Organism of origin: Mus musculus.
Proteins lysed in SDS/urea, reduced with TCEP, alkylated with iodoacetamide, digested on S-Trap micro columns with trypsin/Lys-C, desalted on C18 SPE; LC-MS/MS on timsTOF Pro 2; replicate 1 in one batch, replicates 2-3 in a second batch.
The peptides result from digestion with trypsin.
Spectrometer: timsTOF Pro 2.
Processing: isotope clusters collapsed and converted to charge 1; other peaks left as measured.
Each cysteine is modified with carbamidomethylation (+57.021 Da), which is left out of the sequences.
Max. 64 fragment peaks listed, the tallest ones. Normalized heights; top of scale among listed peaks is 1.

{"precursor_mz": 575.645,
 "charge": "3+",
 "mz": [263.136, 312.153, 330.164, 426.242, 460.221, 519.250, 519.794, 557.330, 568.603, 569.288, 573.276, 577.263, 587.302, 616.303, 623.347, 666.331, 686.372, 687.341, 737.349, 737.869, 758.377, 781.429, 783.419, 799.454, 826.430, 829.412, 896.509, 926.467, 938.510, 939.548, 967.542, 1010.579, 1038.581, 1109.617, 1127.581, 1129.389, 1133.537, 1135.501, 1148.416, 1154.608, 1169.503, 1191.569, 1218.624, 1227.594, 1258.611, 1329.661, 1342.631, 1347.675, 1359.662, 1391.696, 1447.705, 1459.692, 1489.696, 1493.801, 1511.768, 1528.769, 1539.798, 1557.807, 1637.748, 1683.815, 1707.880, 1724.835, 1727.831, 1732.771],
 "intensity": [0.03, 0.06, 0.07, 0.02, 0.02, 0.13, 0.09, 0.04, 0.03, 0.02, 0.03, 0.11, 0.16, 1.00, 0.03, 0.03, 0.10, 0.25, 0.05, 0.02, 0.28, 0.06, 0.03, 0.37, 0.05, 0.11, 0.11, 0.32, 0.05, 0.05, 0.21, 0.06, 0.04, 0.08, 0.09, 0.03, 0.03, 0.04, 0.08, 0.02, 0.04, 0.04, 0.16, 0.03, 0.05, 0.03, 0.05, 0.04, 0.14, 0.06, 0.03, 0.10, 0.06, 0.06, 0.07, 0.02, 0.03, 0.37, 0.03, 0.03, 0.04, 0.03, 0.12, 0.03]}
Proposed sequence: VIKTDELPAAAPADSAR
Confidence: secure
Formula: C74H125N21O26; Intensity explained: 52%; Protein: Clustered mitochondria protein homolog (Cluh, A0A0R4J140); Protein's organism: Mus musculus; Neutral mass: 1723.913 Da; Residues the ladder does not order: V1-D5, A13-R17
Assignments: 519.25 [y5], 519.79 [b10++], 557.33 [b5], 616.30 [y6], 686.37 [b6], 687.34 [y7], 758.38 [y8], 799.45 [b7], 829.41 [y9], 896.51 [b8], 926.47 [y10], 939.55 [a9], 967.54 [b9], 1038.58 [b10], 1109.62 [b11]